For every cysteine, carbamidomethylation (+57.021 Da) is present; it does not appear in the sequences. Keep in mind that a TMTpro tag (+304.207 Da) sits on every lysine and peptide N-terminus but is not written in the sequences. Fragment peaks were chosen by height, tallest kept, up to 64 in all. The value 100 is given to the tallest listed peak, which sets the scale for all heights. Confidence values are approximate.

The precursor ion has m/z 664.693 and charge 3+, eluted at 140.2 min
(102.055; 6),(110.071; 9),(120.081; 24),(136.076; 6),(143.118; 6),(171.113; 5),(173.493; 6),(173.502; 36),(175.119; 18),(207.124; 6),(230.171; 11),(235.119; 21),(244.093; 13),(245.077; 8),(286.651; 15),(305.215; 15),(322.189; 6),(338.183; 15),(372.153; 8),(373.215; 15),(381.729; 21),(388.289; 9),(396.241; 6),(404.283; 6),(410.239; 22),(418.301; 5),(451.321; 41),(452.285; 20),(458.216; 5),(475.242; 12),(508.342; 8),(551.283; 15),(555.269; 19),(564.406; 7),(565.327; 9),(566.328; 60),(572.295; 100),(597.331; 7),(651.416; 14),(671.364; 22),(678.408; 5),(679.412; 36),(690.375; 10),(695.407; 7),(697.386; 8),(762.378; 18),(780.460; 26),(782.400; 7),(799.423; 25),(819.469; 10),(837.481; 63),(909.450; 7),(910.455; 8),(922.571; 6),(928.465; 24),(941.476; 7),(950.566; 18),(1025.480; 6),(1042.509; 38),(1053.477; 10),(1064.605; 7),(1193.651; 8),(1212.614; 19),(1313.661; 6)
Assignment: FNLTGLNEQVPHYR [very high, 99%]
Calculated mass: 1991.0549 Da; Neutral mass: 1991.057 Da; Order not fixed by the main ion series: none
Ion assignments: {"y4": 572.30, "b5": 837.48, "b2": 566.33, "y8": 1042.51, "b3": 679.41, "b4": 780.46, "y6": 799.42, "imm F": 120.08, "y7": 928.47, "y5": 671.36, "int. PH": 235.12, "b1": 452.29, "y10": 1212.61, "y4-NH3": 555.27, "y1": 175.12, "y13-NH3^2+": 762.38, "b6": 950.57, "y4^2+": 286.65, "y2": 338.18, "whole tag": 305.22, "a3": 651.42, "int. NE": 244.09, "y3": 475.24, "b5-H2O": 819.47, "imm H": 110.07, "b8": 1193.65, "y7-H2O": 910.46, "int. NEQ": 372.15, "b7": 1064.61, "y6-NH3": 782.40, "int. PH-CO": 207.12, "a6": 922.57, "y11": 1313.66, "int. GL-CO": 143.12, "imm Y": 136.08, "y8-NH3": 1025.48, "imm E": 102.06, "int. GL": 171.11, "y3-NH3": 458.22}

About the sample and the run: The sample is from Mus musculus. Digestion was done with trypsin. Fragment spectra were generated by HCD and measured on Orbitrap Fusion.